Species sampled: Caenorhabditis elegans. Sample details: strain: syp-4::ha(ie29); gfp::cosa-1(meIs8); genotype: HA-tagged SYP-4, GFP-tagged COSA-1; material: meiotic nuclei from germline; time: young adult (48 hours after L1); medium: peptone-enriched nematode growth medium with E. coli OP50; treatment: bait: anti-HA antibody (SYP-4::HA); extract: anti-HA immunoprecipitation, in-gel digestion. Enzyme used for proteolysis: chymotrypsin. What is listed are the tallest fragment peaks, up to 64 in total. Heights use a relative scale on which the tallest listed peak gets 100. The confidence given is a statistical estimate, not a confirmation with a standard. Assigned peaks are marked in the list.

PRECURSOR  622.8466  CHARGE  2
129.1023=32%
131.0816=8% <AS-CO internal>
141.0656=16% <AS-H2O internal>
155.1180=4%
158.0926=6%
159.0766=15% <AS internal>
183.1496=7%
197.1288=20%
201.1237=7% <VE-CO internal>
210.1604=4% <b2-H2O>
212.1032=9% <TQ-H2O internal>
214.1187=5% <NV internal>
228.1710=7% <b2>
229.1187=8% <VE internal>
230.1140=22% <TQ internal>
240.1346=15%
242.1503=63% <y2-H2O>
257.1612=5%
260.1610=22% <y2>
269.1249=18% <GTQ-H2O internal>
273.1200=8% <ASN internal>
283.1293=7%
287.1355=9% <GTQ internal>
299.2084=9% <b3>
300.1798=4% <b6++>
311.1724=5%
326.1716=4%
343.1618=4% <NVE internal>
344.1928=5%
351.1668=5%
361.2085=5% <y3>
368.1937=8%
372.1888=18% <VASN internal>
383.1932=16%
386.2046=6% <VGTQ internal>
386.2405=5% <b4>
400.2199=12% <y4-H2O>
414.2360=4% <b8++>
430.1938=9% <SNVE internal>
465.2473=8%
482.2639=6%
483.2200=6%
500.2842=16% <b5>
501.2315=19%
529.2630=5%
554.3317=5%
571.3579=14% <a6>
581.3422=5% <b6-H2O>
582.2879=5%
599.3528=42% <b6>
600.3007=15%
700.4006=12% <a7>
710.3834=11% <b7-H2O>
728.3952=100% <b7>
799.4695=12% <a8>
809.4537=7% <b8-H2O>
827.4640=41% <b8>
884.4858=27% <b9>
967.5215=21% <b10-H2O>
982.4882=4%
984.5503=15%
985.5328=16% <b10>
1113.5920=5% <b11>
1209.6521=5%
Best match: KVASNVEVGTQL
Confidence: 99%
Monoisotopic mass: 1243.6772 Da | Matched intensity: 73% | From protein: Probable voltage-dependent anion-selective channel (vdac-1, Q21752) | Protein positions: 197-208 | Organism: Caenorhabditis elegans | Cleavage: one end was not made by the enzyme